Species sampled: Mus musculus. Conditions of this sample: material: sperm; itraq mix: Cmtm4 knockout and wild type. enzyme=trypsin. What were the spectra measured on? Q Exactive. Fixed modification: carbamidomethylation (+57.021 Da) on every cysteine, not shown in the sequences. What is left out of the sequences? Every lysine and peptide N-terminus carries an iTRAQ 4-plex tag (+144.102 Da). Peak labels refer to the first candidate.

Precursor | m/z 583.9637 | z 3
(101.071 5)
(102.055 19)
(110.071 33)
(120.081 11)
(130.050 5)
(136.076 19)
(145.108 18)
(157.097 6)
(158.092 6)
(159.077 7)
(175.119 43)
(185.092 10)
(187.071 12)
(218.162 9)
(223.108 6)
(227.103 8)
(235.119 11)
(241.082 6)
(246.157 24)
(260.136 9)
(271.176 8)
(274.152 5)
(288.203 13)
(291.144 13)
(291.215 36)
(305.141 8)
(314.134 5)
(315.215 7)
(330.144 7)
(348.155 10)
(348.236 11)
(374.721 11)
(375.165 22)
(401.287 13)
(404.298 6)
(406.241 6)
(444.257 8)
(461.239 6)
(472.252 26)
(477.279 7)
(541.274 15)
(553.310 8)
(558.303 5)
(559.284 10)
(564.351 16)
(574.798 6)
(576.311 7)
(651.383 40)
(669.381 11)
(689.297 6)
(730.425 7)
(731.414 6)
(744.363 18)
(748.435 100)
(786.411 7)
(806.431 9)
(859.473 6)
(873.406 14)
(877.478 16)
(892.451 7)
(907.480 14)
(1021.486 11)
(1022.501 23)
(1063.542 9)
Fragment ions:
m/z 748.435: y(6)
m/z 175.119: y(1)
m/z 651.383: y(5)
m/z 472.252: b(3)
m/z 246.157: b(1)
m/z 136.076: immonium Y
m/z 102.055: immonium E
m/z 744.363: b(6)
m/z 145.108: whole tag
m/z 564.351: y(4)
m/z 877.478: y(7)
m/z 541.274: b(4)-H2O
m/z 873.406: b(7)
m/z 288.203: y(2)
m/z 401.287: y(3)
m/z 187.071: internal GE
m/z 374.721: y(6)++
m/z 348.155: internal PSY
m/z 185.092: internal PS
m/z 559.284: b(4)
m/z 1063.542: y(9)
m/z 218.162: a(1)
m/z 271.176: y(2)-NH3
m/z 227.103: internal PE
m/z 444.257: a(3)
m/z 315.215: a(2)
m/z 730.425: y(6)-H2O
m/z 159.077: internal GE-CO
m/z 330.144: internal PSY-H2O
m/z 158.092: y(1)-NH3
m/z 157.097: internal PS-CO
m/z 461.239: internal PSYI
m/z 731.414: y(6)-NH3
m/z 859.473: y(7)-H2O
m/z 314.134: internal PES
m/z 101.071: immonium Q
Ranking: {"TPESQGEEPSYILR": "confident"}
Elemental formula: C73[13C]3H120N19[15N]O27 | Intensity explained: 64% | Bonds covered: 12 of 13 | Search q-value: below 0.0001 | Species: Mus musculus | Measured neutral mass: 1748.869 Da | Residues whose order the peaks leave open: P2-E3